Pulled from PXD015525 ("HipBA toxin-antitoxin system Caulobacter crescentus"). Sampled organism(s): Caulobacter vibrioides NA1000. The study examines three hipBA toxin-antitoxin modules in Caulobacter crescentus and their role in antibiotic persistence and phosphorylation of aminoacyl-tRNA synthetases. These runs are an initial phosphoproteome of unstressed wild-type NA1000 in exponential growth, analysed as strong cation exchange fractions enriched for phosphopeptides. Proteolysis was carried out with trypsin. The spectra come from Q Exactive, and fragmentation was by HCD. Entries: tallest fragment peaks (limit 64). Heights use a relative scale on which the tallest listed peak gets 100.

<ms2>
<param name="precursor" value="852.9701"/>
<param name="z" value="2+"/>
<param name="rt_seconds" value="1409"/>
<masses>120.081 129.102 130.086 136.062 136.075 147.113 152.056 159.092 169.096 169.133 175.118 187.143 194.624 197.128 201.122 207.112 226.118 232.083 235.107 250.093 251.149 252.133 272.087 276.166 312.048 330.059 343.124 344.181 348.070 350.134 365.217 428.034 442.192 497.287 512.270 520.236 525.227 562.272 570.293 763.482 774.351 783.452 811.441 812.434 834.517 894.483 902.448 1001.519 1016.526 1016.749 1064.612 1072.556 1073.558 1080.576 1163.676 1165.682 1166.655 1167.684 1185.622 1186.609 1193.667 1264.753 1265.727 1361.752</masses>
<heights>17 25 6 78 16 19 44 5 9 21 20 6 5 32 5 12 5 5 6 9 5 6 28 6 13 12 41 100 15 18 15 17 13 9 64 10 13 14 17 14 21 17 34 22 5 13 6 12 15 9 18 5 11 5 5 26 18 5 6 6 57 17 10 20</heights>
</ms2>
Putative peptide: ARGLGDAAVPATIPAPVE [80%]; else another sequence or form [20%]
Matched peaks: y3 = 344.18, PAPV internal = 365.22, y5 = 512.27, b6 = 570.29, b9 = 811.44, y9 = 894.48, b12 = 1080.58, b13 = 1193.67, b15 = 1361.75